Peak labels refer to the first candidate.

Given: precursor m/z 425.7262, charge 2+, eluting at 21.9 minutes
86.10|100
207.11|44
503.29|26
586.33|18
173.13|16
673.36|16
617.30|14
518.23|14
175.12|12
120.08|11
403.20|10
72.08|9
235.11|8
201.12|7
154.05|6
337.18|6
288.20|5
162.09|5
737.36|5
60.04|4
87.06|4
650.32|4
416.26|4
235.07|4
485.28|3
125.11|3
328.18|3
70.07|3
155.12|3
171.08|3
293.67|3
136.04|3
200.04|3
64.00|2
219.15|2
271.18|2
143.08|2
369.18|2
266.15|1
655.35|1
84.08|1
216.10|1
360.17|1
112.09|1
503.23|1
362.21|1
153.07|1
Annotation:
60.04 → imm. S
86.10 → imm. L/I
112.09 → imm. R-NH3
173.13 → a2
175.12 → y1
201.12 → b2
216.10 → internal SQ
235.07 → internal SM[Oxidation]
271.18 → y2-NH3
288.20 → y2
337.18 → y6-CH4SO²⁺
360.17 → y6-H2O²⁺
369.18 → y6²⁺
416.26 → y3
485.28 → y4-H2O
503.29 → y4
586.33 → y5-CH4SO
650.32 → y5
673.36 → y6-CH4SO
737.36 → y6
Top hit: LSM[Oxidation]SQLR
Confidence: firm, 99%
Error: +0.0 ppm | Share of listed intensity explained: 59% | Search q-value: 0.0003 | Source protein: Serine/threonine-protein kinase HRK1 (HRK1, Q08732) | Residues: 138-144

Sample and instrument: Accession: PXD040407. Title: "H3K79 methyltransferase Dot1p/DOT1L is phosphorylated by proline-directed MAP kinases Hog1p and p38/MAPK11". The sample analysed here came from Saccharomyces cerevisiae. Sample conditions: material: purified Dot1p protein (gel band). The proteins were cleaved with trypsin. Measurements were performed with Q Exactive HF as the instrument.